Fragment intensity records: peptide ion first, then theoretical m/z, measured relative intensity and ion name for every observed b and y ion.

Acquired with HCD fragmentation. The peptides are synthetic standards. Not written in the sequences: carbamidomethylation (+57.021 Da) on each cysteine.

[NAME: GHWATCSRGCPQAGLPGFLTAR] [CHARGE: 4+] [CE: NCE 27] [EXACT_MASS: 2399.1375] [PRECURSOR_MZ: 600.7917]
m/z	int	Ion
175.119	4	y1
195.088	14	b2
347.204	8	y3
381.167	5	b3
381.219	92	y7²⁺
452.204	3	b4
460.288	7	y4
466.865	9	b12³⁺
490.544	7	b13³⁺
509.551	5	b14³⁺
587.237	24	b10²⁺
607.356	8	y5
635.764	2	b11²⁺
664.378	24	y6
699.793	18	b12²⁺
735.312	7	b13²⁺
761.430	100	y7
763.822	83	b14²⁺
820.364	30	b15²⁺
844.438	3	y16²⁺
931.536	4	y9
1002.573	3	y10
1173.468	4	b10

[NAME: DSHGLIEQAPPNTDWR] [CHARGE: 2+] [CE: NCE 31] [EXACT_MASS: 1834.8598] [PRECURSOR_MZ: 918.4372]
m/z	int	Ion
175.119	10	y1
340.125	20	b3
361.198	82	y2
397.147	56	b4
476.225	3	y3
476.230	3	b9²⁺
510.231	54	b5
577.273	3	y4
623.315	27	b6
691.316	2	y5
752.357	18	b7
788.369	11	y6
817.408	9	y14²⁺
860.924	3	y15²⁺
880.416	20	b8
885.421	100	y7
951.453	33	b9
956.458	30	y8
1048.506	2	b10
1084.517	20	y9
1213.560	45	y10
1326.644	32	y11
1439.728	12	y12
1475.676	4	b14
1496.749	24	y13

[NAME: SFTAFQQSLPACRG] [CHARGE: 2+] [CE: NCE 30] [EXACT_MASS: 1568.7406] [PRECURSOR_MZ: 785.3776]
m/z	int	Ion
232.140	3	y2
235.108	14	b2
336.155	13	b3
392.171	5	y3
407.193	7	b4
463.208	4	y4
508.751	1	y9²⁺
554.261	4	b5
560.261	100	y5
582.285	1	y10²⁺
668.327	1	y12²⁺
673.345	17	y6
682.320	2	b6
760.377	36	y7
810.378	2	b7
888.436	34	y8
897.410	1	b8
1016.494	33	y9
1163.563	23	y10
1234.600	9	y11
1335.647	5	y12

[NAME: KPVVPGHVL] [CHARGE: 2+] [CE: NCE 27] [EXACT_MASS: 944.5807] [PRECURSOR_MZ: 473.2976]
m/z	int	Ion
132.102	2	y1
226.155	7	b2
231.170	13	y2
325.223	6	b3
358.216	100	b7²⁺
368.229	4	y3
407.750	38	b8²⁺
409.250	29	y8²⁺
424.292	16	b4
521.345	1	b5
522.303	62	y5
578.366	15	b6
621.372	19	y6
715.425	34	b7
720.440	6	y7
814.493	1	b8
817.493	29	y8

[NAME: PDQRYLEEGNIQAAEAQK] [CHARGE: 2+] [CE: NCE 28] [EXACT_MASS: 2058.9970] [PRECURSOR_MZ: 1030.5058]
m/z	int	Ion
147.113	2	y1
275.171	5	y2
346.208	13	y3
475.251	8	y4
497.247	2	b4
546.288	6	y5
601.775	1	b10²⁺
617.325	8	y6
658.318	1	b11²⁺
660.310	2	b5
722.347	4	b12²⁺
745.384	7	y7
757.865	5	b13²⁺
773.394	4	b6
793.384	3	b14²⁺
857.905	6	b15²⁺
893.424	8	b16²⁺
902.437	9	b7
924.466	100	y16²⁺
957.453	9	b17²⁺
972.511	1	y9
981.979	1	y17²⁺
1088.501	1	b9
1158.575	4	y11
1202.544	3	b10
1287.618	3	y12
1315.628	6	b11
1400.702	1	y13
1443.686	5	b12
1514.723	4	b13
1563.765	1	y14
1585.760	2	b14
1714.803	3	b15
1785.840	1	b16

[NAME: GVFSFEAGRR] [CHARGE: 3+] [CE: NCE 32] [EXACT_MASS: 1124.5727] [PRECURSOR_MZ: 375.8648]
m/z	int	Ion
157.097	13	b2
175.119	31	y1
194.624	1	y3²⁺
230.143	20	y4²⁺
294.664	5	y5²⁺
331.220	1	y2
368.198	31	y6²⁺
388.242	4	y3
411.714	80	y7²⁺
459.279	10	y4
476.238	13	b9²⁺
485.249	100	y8²⁺
588.321	8	y5
667.309	2	b6
735.390	5	y6
795.367	3	b8
822.422	5	y7

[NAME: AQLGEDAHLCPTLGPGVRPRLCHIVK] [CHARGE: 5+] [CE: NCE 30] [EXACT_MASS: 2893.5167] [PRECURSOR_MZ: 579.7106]
m/z	int	Ion
147.113	28	y1
200.103	100	b2
246.181	9	y2
313.187	6	b3
496.958	2	y13³⁺
600.686	25	y16³⁺
654.029	18	y17³⁺
657.335	2	b19³⁺
691.724	8	y18³⁺
716.422	15	y12²⁺
737.410	19	y19³⁺
744.933	39	y13²⁺
761.089	10	y20³⁺
799.432	13	y21³⁺
801.475	19	y14²⁺
842.446	10	y22³⁺
851.999	6	y15²⁺
861.453	55	y23³⁺
900.525	36	y16²⁺
980.540	15	y17²⁺
1037.082	9	y18²⁺

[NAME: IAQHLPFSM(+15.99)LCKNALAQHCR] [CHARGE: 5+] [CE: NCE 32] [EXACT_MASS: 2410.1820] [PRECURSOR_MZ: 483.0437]
m/z	int	Ion
175.119	19	y1
185.128	16	b2
225.627	11	b4²⁺
236.608	15	y3²⁺
300.637	6	y4²⁺
313.187	8	b3
335.150	26	y2
336.156	26	y5²⁺
392.698	10	y6²⁺
419.869	4	y10³⁺
428.216	7	y7²⁺
450.246	73	b4
457.564	5	y11³⁺
472.209	61	y3
485.238	17	y8²⁺
535.587	13	y13³⁺
549.285	17	y9²⁺
563.330	11	b5
584.609	14	y14³⁺
600.267	44	y4
616.960	100	y15³⁺
629.301	29	y10²⁺
654.655	15	y16³⁺
671.304	84	y5
685.843	22	y11²⁺
700.341	12	y17³⁺
759.360	9	y12²⁺
784.388	21	y6
802.876	27	y13²⁺
814.408	6	b14²⁺
855.425	16	y7
876.411	13	y14²⁺
924.937	15	y15²⁺
969.468	15	y8
1097.563	5	y9
1257.594	4	y10